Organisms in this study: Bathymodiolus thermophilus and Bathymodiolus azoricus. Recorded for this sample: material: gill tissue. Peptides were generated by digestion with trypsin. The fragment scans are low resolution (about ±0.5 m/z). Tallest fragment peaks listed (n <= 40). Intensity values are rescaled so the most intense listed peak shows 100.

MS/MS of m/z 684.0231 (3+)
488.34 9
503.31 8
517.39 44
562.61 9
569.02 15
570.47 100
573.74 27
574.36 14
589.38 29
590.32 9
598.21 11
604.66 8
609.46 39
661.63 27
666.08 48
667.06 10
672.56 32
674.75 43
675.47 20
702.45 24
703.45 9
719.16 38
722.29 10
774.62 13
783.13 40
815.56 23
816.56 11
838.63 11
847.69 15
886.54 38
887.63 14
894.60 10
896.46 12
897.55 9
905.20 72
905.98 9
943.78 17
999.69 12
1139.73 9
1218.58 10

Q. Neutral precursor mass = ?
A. Neutral mass: 2049.047 Da; formula: (m/z − 1.00728) × 3.

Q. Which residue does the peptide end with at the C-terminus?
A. Lysine (K)

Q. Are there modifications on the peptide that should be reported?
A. No modification to report.

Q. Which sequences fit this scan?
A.
  QIDEQDNAHIAIITNQVK [99%]

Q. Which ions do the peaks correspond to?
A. 488.34: y4+, 517.39: b9-H2O++, 569.02: y10++, 589.38: y5+, 590.32: y5+ isotope, 604.66: y11++, 609.46: b11-H2O++, 661.63: y12++, 666.08: b12-H2O++, 674.75: b12++, 702.45: y6+, 703.45: y6+ isotope, 719.16: y13++, 783.13: y14++, 815.56: y7+, 816.56: y7+ isotope, 847.69: y15++, 886.54: y8+, 887.63: y8+ isotope, 905.20: y16++, 999.69: y9+, 1218.58: b11-NH3+

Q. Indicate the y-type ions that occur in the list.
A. y4, y5, y6, y7, y8, y9, y10, y11, y12, y13, y14, y15 and y16.